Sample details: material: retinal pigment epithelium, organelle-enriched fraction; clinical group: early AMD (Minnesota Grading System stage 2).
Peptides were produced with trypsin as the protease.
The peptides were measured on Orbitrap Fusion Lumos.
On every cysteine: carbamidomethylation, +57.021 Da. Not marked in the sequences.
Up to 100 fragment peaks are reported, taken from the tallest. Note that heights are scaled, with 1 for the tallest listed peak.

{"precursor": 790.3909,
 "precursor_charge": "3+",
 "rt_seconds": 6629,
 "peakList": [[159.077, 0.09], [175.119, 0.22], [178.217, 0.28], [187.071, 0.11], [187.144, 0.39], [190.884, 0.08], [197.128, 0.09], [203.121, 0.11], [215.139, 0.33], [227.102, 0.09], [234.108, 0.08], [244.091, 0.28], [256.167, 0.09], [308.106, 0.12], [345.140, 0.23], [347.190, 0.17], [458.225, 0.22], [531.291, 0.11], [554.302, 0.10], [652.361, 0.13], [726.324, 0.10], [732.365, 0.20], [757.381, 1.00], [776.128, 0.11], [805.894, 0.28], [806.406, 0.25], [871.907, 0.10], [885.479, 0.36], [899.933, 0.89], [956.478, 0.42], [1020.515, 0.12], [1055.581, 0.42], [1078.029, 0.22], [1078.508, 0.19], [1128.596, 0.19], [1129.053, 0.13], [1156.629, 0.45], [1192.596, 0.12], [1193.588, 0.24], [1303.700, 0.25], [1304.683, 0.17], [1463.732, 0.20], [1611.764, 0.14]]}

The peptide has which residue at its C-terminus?
R, arginine.

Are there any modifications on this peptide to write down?
No, none to report.

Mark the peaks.
y1 = 175.119, y4 = 531.291, y6 = 757.381, y7 = 885.479, y9 = 1055.581, y10 = 1156.629, y11 = 1303.700, y11++ = 652.361, y12 = 1463.732, y12++ = 732.365, y13++ = 805.894, y15++ = 899.933, y16++ = 956.478, y17++ = 1020.515, y18++ = 1078.029, b2 = 215.139, b4 = 458.225, b2-H2O = 197.128, a2 = 187.144, TG internal = 159.077, PE internal = 227.102, DQ internal = 244.091, FC internal = 308.106, TDQ internal = 345.140

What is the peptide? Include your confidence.
ITDQIGMFCFTGLKPEQVER, 99%